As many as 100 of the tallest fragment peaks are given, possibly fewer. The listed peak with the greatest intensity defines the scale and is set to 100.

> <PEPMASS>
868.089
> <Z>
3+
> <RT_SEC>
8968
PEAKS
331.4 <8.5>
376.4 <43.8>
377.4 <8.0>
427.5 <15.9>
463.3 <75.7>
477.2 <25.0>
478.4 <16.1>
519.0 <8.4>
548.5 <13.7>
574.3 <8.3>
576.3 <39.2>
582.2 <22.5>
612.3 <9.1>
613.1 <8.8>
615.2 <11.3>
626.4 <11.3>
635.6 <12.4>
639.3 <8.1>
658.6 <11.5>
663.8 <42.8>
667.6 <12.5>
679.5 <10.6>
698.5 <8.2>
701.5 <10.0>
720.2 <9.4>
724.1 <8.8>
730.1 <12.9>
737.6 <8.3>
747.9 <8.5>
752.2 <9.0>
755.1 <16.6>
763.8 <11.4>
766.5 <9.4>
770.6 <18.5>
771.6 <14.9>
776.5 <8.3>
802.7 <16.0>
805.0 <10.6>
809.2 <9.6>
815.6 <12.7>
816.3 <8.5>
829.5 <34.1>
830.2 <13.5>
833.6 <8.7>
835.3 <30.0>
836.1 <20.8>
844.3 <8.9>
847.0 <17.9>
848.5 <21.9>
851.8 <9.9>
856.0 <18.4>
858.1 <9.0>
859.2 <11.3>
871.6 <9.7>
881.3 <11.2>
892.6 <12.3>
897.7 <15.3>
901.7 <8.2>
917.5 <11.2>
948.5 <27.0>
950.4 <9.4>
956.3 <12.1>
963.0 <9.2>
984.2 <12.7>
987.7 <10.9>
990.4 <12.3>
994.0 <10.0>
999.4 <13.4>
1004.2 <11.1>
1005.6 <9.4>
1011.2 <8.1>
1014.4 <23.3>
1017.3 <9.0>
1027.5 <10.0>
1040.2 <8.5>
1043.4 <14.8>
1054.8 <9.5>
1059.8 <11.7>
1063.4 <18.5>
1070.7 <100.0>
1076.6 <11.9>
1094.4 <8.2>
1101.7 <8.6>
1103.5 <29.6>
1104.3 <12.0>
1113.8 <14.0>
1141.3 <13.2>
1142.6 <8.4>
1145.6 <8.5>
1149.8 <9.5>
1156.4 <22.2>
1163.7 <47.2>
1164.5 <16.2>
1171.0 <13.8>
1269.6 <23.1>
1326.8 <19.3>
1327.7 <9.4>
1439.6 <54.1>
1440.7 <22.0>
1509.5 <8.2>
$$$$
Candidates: {"(+229.16)-ELS(+79.97)GESDELGISQDEQLSK(+229.16)": "65%", "(+229.16)-ELSGES(+79.97)DELGISQDEQLSK(+229.16)": "30%"}
Protein: SH3 domain-containing kinase-binding protein 1 (Sh3kbp1, Q8R550)
Matched peaks (best match):
- 1070.7: b17++
- 463.3: y2
- 1439.6: b11
- 1163.7: y8
- 376.4: y1
- 663.8: b10++
- 576.3: y3
- 948.5: y6
- 1269.6: b9
- 1156.4: b8
- 1440.7: b11 isotope
- 1164.5: y8 isotope
- 667.6: y10++
- 635.6: b9++
- 1076.6: y7
- 763.8: b12++
- 1027.5: b7
- 724.1: y11++
- 833.6: y5
- 1145.6: y8-H2O
- 639.3: b3 or y9++
- 377.4: y1 isotope

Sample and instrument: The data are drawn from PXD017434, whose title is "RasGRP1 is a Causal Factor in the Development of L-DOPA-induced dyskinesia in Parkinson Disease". The sample is from Mus musculus. Experimental condition: material: striatum; treatment: L-DOPA; extract: phosphopeptide enrichment (Fe-NTA). Peptides were generated by digestion with trypsin. Instrument = Orbitrap Fusion; fragmentation = CID. Fragment tolerance: 0.5 m/z.